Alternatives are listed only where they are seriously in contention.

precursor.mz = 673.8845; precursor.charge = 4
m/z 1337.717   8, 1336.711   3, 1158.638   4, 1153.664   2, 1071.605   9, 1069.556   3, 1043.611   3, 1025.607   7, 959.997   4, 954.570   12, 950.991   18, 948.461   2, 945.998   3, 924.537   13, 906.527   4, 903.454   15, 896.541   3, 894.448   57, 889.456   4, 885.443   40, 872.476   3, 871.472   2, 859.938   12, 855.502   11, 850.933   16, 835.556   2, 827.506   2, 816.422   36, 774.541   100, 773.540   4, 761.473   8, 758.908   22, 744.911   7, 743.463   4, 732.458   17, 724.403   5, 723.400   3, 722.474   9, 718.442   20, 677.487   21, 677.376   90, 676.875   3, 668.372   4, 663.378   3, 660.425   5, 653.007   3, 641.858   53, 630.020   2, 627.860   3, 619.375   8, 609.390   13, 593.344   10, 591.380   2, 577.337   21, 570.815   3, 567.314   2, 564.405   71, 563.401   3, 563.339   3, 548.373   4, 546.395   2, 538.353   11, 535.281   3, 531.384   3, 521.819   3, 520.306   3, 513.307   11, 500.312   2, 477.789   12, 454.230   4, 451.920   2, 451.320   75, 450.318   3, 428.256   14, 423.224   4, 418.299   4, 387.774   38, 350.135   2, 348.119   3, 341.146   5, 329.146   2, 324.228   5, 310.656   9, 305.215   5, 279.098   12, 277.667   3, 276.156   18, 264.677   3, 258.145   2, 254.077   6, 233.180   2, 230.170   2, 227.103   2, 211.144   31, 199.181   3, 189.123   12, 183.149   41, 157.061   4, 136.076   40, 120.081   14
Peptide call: [TMTpro]-SQVVHVAQEAYDSSLPLIK[TMTpro]
Reliability: 99%
Alternative assignments: none in contention
PTMs: a TMTpro tag on the N-terminus and a TMTpro tag on K19
Chemical formula: C109[13C]14H200N26[15N]4O36
Precursor error: -0.1 ppm
Explained intensity: 72%
Bonds covered: 17 of 18
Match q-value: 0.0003
Species: Mus musculus
Order not shown by the fragments: S1-Q2
Peak assignments:
136.076  imm. Y
183.149  internal LP-CO
211.144  internal LP
279.098  internal YD
305.215  intact tag
324.228  internal LPL
329.146  internal AQE
350.135  internal AYD
387.774  y4++
428.256  b5++
451.320  y1
477.789  b6++
513.307  b7++
520.306  b2
546.395  y2-H2O
564.405  y2
577.337  b8++
591.380  a3
619.375  b3
641.858  b9++
668.372  b10-H2O++
677.376  b10++
677.487  y3
718.442  b4
758.908  b11++
774.541  y4
816.422  b12++
827.506  a5
850.933  b13-H2O++
855.502  b5
859.938  b13++
894.448  b14-H2O++
903.454  b14++
950.991  b15-H2O++
954.570  b6
959.997  b15++
1025.607  b7
1153.664  b8
1336.711  b10-NH3

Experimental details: The sample was obtained from Mus musculus. Conditions of this sample: extract: streptavidin-enriched biotinylated proteins; fraction: fraction 7. The peptides result from digestion with trypsin. The method of fragmentation was HCD.